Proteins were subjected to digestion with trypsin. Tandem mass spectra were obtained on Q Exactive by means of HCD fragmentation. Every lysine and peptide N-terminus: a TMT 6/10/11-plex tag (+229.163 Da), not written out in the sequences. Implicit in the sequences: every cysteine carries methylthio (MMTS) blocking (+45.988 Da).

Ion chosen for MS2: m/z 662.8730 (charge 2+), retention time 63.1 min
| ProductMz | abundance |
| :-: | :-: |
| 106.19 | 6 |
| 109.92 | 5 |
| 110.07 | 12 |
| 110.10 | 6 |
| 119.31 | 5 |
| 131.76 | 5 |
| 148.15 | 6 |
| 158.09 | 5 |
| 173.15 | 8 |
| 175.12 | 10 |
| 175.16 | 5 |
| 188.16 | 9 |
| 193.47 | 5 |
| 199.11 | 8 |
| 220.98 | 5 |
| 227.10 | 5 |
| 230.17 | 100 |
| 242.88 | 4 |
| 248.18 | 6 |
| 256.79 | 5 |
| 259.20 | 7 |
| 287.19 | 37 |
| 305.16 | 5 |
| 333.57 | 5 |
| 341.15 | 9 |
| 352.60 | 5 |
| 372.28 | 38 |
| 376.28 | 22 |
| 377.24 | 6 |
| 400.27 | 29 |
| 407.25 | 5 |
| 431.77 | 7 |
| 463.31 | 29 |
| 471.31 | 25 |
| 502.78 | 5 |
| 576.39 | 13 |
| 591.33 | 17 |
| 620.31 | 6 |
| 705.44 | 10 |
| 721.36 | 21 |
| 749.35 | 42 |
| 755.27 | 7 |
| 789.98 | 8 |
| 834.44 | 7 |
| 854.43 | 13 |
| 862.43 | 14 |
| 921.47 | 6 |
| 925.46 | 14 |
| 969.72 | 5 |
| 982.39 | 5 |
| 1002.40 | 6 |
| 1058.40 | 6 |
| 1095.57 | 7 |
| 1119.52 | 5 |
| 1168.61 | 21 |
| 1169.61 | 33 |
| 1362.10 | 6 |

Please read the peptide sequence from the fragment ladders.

The precursor ion (m/z 662.8730, charge 2+) has a neutral mass of 1323.731 Da.

The y ions, taken from the C-terminus, build up from water plus a proton (19.018):
y1 376.28: +357.26 = K(+229.16)
y2 463.31: +87.03 = S
y3 576.39: +113.08 = L/I
y4 705.44: +129.05 = E
y5 854.43: +148.99 = C(+45.99)
y6 925.46: +71.03 = A
From the final y ion to the full peptide (MH+): 399.28 = tentatively A + V, or G + L/I, after taking off the terminal +229.16, order unknown

The b series is read from the N-terminus and starts from a proton (1.007):
b1 287.19: +286.18 = G with the terminal +229.16
b2 400.27: +113.08 = L/I
b3 471.31: +71.04 = A
b4 620.31: +149.00 = C(+45.99)
b5 749.35: +129.04 = E
b6 862.43: +113.08 = L/I
Going from the last b ion to the whole peptide (MH+ minus water): 444.30 = tentatively K(+229.16) + S, order unknown

Spectrum assigned to GIACEISK (calc. 1323.730 Da). Note that the steps do not separate L from I.

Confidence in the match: almost certain
Marked peaks: 376.28 (y1 +K), 463.31 (y2 +S), 576.39 (y3 +I), 705.44 (y4 +E), 854.43 (y5 +C), 925.46 (y6 +A), 287.19 (b1 +G), 400.27 (b2 +I), 471.31 (b3 +A), 620.31 (b4 +C), 749.35 (b5 +E), 862.43 (b6 +I), 259.20 (a1), 372.28 (a2), 721.36 (a5), 834.44 (a6), 230.17 (intact tag)